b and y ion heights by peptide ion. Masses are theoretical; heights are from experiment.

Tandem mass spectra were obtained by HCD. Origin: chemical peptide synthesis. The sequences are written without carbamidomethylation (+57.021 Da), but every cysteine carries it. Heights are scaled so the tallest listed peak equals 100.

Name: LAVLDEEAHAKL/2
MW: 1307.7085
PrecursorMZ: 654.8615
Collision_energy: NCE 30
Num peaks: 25
132.102 4 y1
185.128 100 b2
260.197 13 y2
284.197 70 b3
331.234 11 y3
397.281 4 b4
456.725 5 y8^2
468.293 16 y4
512.308 3 b5
513.267 20 y9^2
539.330 12 y5
562.801 39 y10^2
589.314 5 b11^2
598.320 16 y11^2
641.350 2 b6
668.373 10 y6
770.393 1 b7
797.415 21 y7
841.430 2 b8
912.442 77 y8
978.489 5 b9
1025.526 72 y9
1049.526 4 b10
1124.595 27 y10
1195.632 9 y11

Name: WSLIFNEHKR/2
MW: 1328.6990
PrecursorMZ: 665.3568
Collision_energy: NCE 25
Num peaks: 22
175.119 23 y1
274.119 22 b2
303.214 8 y2
342.183 2 y5^2
387.203 26 b3
415.717 6 y6^2
440.273 12 y3
472.259 13 y7^2
500.287 13 b4
528.801 66 y8^2
569.315 10 y4
572.317 47 y9^2
647.355 5 b5
683.358 34 y5
761.398 1 b6
830.427 100 y6
890.441 2 b7
943.511 49 y7
1027.500 5 b8
1056.595 22 y8
1143.627 15 y9
1155.595 13 b9

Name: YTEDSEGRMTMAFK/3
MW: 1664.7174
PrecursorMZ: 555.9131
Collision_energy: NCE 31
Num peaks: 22
147.113 22 y1
265.118 17 b2
294.181 21 y2
365.218 7 y3
394.161 1 b3
442.728 1 y7^2
471.238 9 y8^2
496.259 4 y4
509.188 1 b4
535.760 3 y9^2
579.276 29 y10^2
597.307 2 y5
636.789 40 y11^2
701.310 100 y12^2
728.347 2 y6
751.834 91 y13^2
884.448 1 y7
941.470 3 y8
1070.512 1 y9
1157.544 2 y10
1272.571 2 y11
1372.551 1 b12

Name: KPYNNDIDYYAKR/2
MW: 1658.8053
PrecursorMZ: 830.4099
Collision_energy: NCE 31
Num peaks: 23
175.119 63 y1
226.155 37 b2
303.214 9 y2
374.251 11 y3
389.218 15 b3
537.314 11 y4
636.304 13 y10^2
700.378 78 y5
717.836 21 y11^2
732.331 12 b6
766.362 100 y12^2
815.405 35 y6
845.415 5 b7
928.489 42 y7
960.442 22 b8
1043.516 20 y8
1157.559 25 y9
1271.601 59 y10
1286.569 5 b10
1357.606 7 b11
1434.665 48 y11
1485.701 7 b12
1531.718 49 y12

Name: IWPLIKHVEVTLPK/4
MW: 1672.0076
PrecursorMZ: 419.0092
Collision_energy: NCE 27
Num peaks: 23
147.113 23 y1
244.166 94 y2
300.171 43 b2
357.250 16 y3
372.890 6 b9^3
393.242 5 y7^2
397.223 5 b3
444.776 10 b7^2
458.297 26 y4
458.622 100 y12^3
461.771 15 y8^2
510.307 9 b4
520.648 41 y13^3
525.819 10 y9^2
557.366 27 y5
558.832 8 b9^2
582.361 15 y10^2
638.903 16 y11^2
658.890 7 b11^2
686.408 16 y6
687.429 58 y12^2
785.477 9 y7
922.536 7 y8

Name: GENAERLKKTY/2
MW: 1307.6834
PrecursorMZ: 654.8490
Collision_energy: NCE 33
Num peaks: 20
182.081 19 y1
187.071 23 b2
283.129 37 y2
301.114 14 b3
372.151 6 b4
411.224 29 y3
504.795 26 y8^2
513.788 82 b9^2
539.319 5 y4
561.817 16 y9^2
564.312 88 b10^2
626.338 5 y10^2
657.295 18 b6
770.379 16 b7
808.504 6 y6
898.474 100 b8
937.547 10 y7
1008.584 16 y8
1026.569 49 b9
1122.627 13 y9

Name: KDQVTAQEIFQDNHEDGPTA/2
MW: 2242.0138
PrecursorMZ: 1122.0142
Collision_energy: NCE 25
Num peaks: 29
244.129 6 b2
288.155 7 y3
345.177 10 y4
372.188 4 b3
471.256 17 b4
572.304 13 b5
589.246 9 y6
643.341 18 b6
726.305 12 y7
771.400 13 b7
827.895 6 b14^2
840.348 22 y8
892.416 31 b15^2
900.442 23 b8
949.929 100 b16^2
955.375 18 y9
978.440 31 b17^2
1000.453 12 y18^2
1013.526 41 b9
1026.967 8 b18^2
1057.967 5 y19^2
1077.490 37 b19^2
1083.434 16 y10
1160.595 19 b10
1230.502 32 y11
1288.653 8 b11
1343.586 8 y12
1403.680 6 b12
1472.629 5 y13